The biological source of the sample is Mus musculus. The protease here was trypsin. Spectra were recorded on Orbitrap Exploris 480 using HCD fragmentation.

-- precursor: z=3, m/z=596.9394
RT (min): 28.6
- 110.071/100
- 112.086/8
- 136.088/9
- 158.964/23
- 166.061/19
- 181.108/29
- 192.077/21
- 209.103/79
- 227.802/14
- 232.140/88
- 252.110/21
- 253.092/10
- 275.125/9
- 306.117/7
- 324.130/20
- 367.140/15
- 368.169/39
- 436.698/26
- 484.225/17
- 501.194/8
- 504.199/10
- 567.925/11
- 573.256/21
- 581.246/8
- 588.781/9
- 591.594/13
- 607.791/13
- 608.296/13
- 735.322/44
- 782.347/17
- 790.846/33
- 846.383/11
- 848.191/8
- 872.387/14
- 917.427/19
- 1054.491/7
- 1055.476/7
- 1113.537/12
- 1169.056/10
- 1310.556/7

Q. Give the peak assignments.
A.
232.140 → y2
484.225 → y4
735.322 → y6
368.169 → y6^2
872.387 → y7
436.698 → y7^2
1113.537 → y10
607.791 → y11^2
790.846 → y14^2
573.256 → y15^3
209.103 → b2
324.130 → b3
846.383 → b8
917.427 → b9
1054.491 → b10
581.246 → y5-NH3
782.347 → y14-NH3^2
306.117 → b3-H2O
181.108 → a2
252.110 → internal NH
253.092 → internal HD
275.125 → internal HH
110.071 → immonium H
112.086 → immonium R-NH3
608.296 → y11^2+i

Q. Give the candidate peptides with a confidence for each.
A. AHDNHTGLAHHNHDGR [secure]